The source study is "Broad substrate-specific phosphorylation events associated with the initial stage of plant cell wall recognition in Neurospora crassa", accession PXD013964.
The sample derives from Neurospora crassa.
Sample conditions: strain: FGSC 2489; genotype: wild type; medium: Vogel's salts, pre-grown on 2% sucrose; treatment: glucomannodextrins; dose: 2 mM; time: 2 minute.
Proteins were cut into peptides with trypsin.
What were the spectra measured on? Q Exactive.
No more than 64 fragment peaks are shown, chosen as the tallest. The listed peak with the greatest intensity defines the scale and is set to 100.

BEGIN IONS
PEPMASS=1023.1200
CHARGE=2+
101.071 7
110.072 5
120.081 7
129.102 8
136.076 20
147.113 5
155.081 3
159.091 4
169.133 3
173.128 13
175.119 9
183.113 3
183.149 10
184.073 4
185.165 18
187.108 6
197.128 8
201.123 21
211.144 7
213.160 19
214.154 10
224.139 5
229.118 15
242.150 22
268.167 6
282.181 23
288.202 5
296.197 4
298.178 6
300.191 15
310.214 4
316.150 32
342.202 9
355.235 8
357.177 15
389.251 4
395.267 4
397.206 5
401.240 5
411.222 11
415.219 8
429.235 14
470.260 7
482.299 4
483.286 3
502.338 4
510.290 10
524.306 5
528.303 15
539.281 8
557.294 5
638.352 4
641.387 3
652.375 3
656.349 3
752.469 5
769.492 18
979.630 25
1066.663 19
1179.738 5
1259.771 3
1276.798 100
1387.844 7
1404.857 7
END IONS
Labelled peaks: 175.119 y1 +R | 288.202 y2 +L | 389.251 y3 +T | 502.338 y4 +I | 769.492 y7 +PGI | 979.630 y9 +PL | 1066.663 y10 +S | 1179.738 y11 +I | 1276.798 y12 +P | 1404.857 y13 +Q | 213.160 b2 +IV | 300.191 b3 +S | 528.303 b5 +ID | 641.387 b6 +L | 752.469 y7-NH3 | 1259.771 y12-NH3 | 282.181 b3-H2O | 395.267 b4-H2O | 510.290 b5-H2O | 185.165 a2 | 155.081 PG internal | 173.128 SI-CO internal | 183.113 SI-H2O internal | 183.149 PI-CO internal | 187.108 VS internal | 201.123 SI internal | 211.144 PI internal | 214.154 LQ-CO internal | 229.118 ID internal | 242.150 LQ internal | 268.167 LPG internal | 298.178 PIS internal | 316.150 SID internal | 342.202 IDL internal | 357.177 DLQ internal | 415.219 VSID internal | 429.235 SIDL internal | 470.260 IDLQ internal | 482.299 PGIIT internal | 101.071 imm Q
Candidate: IVSIDLQPISPLPGIITLR
Conf.: 0.99
PTMs: none | Theoretical neutral mass: 2044.2296 Da | Share of listed intensity explained: 79% | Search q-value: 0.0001 | From protein: Putative tRNA (cytidine(32)/guanosine(34)-2'-O)-methyltransferase (NCU04040, Q7RZH5) | Residues: 118-136 | Organism: Neurospora crassa | Measured neutral mass: 2044.225 Da